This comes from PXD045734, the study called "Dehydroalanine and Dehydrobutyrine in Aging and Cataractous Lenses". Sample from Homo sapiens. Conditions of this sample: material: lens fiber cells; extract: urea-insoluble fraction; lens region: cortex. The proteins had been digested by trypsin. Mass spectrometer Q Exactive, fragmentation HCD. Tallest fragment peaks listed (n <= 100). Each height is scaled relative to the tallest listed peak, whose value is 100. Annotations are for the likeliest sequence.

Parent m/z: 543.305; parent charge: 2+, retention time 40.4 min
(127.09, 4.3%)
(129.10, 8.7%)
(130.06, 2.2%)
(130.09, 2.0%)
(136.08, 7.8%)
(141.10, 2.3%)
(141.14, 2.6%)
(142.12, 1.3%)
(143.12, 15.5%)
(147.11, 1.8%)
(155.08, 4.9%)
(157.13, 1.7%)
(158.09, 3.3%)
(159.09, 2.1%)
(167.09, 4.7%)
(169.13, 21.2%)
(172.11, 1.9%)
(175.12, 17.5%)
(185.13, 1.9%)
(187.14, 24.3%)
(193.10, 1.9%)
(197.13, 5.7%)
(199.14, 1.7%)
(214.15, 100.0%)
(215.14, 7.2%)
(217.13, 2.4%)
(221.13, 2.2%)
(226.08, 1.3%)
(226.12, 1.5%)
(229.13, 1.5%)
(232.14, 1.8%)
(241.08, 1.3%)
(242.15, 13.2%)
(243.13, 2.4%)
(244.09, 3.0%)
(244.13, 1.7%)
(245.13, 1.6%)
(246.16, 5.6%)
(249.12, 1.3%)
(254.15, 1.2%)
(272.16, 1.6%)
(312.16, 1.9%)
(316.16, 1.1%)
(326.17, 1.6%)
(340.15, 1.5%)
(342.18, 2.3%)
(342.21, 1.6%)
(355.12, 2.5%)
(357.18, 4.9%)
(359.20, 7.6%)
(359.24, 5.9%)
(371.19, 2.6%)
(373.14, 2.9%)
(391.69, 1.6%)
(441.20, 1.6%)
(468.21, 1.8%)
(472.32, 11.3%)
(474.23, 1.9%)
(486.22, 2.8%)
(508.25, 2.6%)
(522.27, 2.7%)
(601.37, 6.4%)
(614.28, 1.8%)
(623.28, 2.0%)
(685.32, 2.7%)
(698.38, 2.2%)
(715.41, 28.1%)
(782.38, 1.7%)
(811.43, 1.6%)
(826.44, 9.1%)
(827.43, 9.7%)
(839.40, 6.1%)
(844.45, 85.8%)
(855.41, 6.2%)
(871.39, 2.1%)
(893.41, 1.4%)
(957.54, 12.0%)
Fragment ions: y1 +R 175.12; y2 +A 246.16; y3 +L 359.24; y4 +L 472.32; y5 +E 601.37; y6 +N 715.41; y7 +E 844.45; y8 +I 957.54; b2 +(cam)-AI 242.15; b3 +E 371.19; b5 +NE 614.28; y1-NH3 158.09; y2-NH3 229.13; y3-NH3 342.21; y6-NH3 698.38; y7-H2O 826.44; y7-NH3 827.43; b4-NH3 468.21; a2 214.15; LA-CO internal 157.13; LA internal 185.13; IE-CO internal 215.14; EN-H2O internal 226.08; IE internal 243.13; EN internal 244.09; ENE-H2O internal 355.12; ENE internal 373.14; IENE internal 486.22
Ranking:
* (cam)-AIENELLAR: 80%
* something else: 20%